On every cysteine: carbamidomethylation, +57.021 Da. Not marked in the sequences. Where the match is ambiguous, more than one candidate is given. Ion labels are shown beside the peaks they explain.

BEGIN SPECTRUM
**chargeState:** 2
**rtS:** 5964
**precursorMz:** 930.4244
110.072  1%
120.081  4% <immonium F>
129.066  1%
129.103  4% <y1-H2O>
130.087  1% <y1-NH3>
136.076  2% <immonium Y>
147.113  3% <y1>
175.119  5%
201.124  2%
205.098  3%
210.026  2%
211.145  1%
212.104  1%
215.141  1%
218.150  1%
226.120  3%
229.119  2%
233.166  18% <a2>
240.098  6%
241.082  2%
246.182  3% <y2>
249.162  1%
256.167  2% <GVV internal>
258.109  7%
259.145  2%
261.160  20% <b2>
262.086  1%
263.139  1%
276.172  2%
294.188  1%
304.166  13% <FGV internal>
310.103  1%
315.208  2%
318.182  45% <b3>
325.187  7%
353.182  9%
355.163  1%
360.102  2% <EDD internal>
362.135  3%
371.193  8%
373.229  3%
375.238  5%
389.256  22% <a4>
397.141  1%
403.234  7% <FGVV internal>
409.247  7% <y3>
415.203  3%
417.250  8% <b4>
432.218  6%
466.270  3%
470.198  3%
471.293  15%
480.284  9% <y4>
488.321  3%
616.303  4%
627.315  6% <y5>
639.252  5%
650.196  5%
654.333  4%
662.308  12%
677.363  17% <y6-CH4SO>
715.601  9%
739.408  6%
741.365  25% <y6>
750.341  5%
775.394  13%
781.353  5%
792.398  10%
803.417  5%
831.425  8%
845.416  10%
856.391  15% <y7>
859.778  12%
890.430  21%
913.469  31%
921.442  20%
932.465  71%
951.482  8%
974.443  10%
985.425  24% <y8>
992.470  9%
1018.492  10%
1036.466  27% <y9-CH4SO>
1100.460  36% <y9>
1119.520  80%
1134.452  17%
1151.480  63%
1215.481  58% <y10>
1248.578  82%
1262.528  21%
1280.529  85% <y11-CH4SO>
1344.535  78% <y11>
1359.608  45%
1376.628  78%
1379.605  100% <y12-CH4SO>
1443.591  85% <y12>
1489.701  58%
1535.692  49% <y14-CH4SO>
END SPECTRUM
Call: IFGVVEDDEDNM(ox)AYVK, 0.99
Modifications: oxidation on M12 | Monoisotopic mass: 1858.8295 Da | Precursor error: +2.6 ppm | Bond coverage: 14 of 15 | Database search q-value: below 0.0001 | Measured neutral mass: 1858.834 Da | Residues whose order the peaks leave open: I1-F2

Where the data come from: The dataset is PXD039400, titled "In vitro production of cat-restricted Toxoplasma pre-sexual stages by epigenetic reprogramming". The study covers Homo sapiens and Toxoplasma gondii RH. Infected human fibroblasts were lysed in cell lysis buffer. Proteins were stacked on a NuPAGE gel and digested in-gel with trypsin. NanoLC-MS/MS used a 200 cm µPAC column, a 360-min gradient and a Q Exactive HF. Sample details: strain: RH AP2XII-1 mAID / AP2XI-2 mAID; material: infected human foreskin fibroblast cells; genotype: AP2XII-1 and AP2XI-2 conditional double knockdown (auxin-inducible degron); treatment: indole-3-acetic acid (AP2 depletion); time: 48 h; medium: DMEM with 10% fetal bovine serum. The peptides come from proteins digested with trypsin. Mass spectrometer used: Q Exactive HF.